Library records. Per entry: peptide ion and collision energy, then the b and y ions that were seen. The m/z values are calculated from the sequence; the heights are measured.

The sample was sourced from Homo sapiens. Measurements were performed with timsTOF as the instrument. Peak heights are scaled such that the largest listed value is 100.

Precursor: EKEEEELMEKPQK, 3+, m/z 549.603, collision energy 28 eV
258.145: 51 [b2]
372.224: 100 [y3]
387.187: 32 [b3]
437.247: 15 [y7^2]
500.319: 52 [y4]
516.230: 22 [b4]
566.289: 46 [y9^2]
629.362: 44 [y5]
630.811: 58 [y10^2]
645.273: 26 [b5]
686.819: 51 [b11^2]
695.332: 48 [y11^2]
759.379: 26 [y12^2]
760.402: 28 [y6]
774.315: 25 [b6]
873.486: 29 [y7]
887.399: 33 [b7]
1002.529: 42 [y8]
1018.440: 11 [b8]
1147.482: 19 [b9]

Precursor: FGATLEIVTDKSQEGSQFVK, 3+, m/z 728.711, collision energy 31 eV
205.097: 38 [b2]
276.134: 24 [b3]
377.182: 71 [b4]
461.735: 29 [y8^2]
490.266: 44 [b5]
521.308: 20 [y4]
569.299: 25 [y10^2]
619.309: 31 [b6]
626.812: 70 [y11^2]
631.835: 41 [b12^2]
665.362: 28 [y6]
677.336: 24 [y12^2]
695.864: 46 [b13^2]
726.870: 100 [y13^2]
732.393: 44 [b7]
760.386: 51 [b14^2]
783.412: 64 [y14^2]
794.404: 41 [y7]
831.461: 29 [b8]
847.933: 65 [y15^2]
904.475: 21 [y16^2]
922.463: 16 [y8]
932.509: 29 [b9]
954.999: 47 [y17^2]
990.518: 38 [y18^2]
1009.495: 15 [y9]
1019.029: 34 [y19^2]
1019.510: 45 [b19^2]
1047.536: 30 [b10]
1262.663: 17 [b12]
1353.664: 27 [y12]

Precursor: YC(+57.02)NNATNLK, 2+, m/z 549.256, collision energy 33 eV
260.197: 2 [y2]
324.101: 17 [b2]
374.240: 13 [y3]
438.144: 1 [b3]
475.287: 21 [y4]
546.325: 17 [y5]
552.187: 3 [b4]
623.224: 6 [b5]
660.367: 35 [y6]
724.272: 2 [b6]
774.410: 100 [y7]
838.315: 1 [b7]
934.441: 31 [y8]
951.399: 2 [b8]

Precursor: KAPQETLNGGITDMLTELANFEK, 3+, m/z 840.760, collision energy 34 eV
423.224: 100 [y3]
476.243: 62 [y8^2]
537.267: 81 [y4]
554.293: 98 [b5]
608.304: 53 [y5]
655.341: 89 [b6]
706.342: 60 [y12^2]
721.388: 64 [y6]
768.425: 92 [b7]
785.401: 51 [b15^2]
850.430: 77 [y7]
933.469: 72 [y17^2]
939.489: 31 [b9]
951.478: 87 [y8]
983.993: 82 [y18^2]
1048.514: 44 [y19^2]
1049.528: 71 [b20^2]
1064.562: 73 [y9]
1195.603: 51 [y10]
1196.589: 38 [y22^2]
1411.677: 39 [y12]

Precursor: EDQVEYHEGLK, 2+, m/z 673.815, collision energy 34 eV
446.261: 100 [y4]
583.320: 62 [y5]
601.246: 64 [b5]
746.383: 67 [y6]
875.426: 41 [y7]
974.494: 42 [y8]
1030.411: 54 [b8]
1200.517: 35 [b10]

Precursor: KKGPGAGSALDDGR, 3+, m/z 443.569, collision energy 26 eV
232.140: 34 [y2]
257.197: 29 [b2]
288.143: 42 [y5^2]
342.195: 41 [b8^2]
347.167: 58 [y3]
377.714: 58 [b9^2]
411.271: 19 [b4]
462.194: 66 [y4]
468.293: 45 [b5]
536.755: 59 [y12^2]
539.330: 41 [b6]
575.278: 100 [y5]
596.352: 28 [b7]
600.802: 43 [y13^2]
646.315: 51 [y6]
683.383: 11 [b8]
733.348: 33 [y7]
754.421: 43 [b9]
790.369: 19 [y8]
861.406: 12 [y9]
867.505: 18 [b10]
918.428: 14 [y10]
982.532: 39 [b11]

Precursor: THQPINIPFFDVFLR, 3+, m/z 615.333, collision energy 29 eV
367.172: 31 [b3]
435.271: 33 [y3]
520.782: 100 [y8^2]
534.340: 36 [y4]
577.324: 46 [y9^2]
649.367: 40 [y5]
691.352: 52 [b6]
804.436: 28 [b7]
943.504: 23 [y7]
1040.556: 38 [y8]
1267.683: 28 [y10]

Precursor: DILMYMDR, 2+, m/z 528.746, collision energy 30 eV
229.118: 30 [b2]
342.202: 39 [b3]
421.186: 47 [y3]
473.243: 60 [b4]
584.250: 32 [y4]
636.306: 27 [b5]
715.290: 100 [y5]
828.374: 90 [y6]

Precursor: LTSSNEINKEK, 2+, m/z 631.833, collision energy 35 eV
276.155: 45 [y2]
404.250: 67 [y3]
518.293: 100 [y4]
631.377: 94 [y5]
632.289: 72 [b6]
760.420: 70 [y6]
961.495: 28 [y8]
987.511: 50 [b9]
1048.527: 63 [y9]
1149.575: 42 [y10]

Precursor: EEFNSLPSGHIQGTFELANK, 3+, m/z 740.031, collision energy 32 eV
259.092: 87 [b2]
261.156: 43 [y2]
406.161: 61 [b3]
504.261: 33 [y9^2]
607.236: 40 [b5]
629.333: 40 [y11^2]
657.844: 36 [y12^2]
701.360: 100 [y13^2]
720.320: 69 [b6]
749.352: 58 [b14^2]
749.886: 88 [y14^2]
806.428: 83 [y15^2]
822.436: 28 [y7]
849.944: 41 [y16^2]
879.457: 20 [y8]
906.966: 32 [y17^2]
943.950: 30 [b17^2]
980.500: 60 [y18^2]
1007.516: 39 [y9]
1120.600: 34 [y10]
1211.569: 49 [b11]
1257.659: 23 [y11]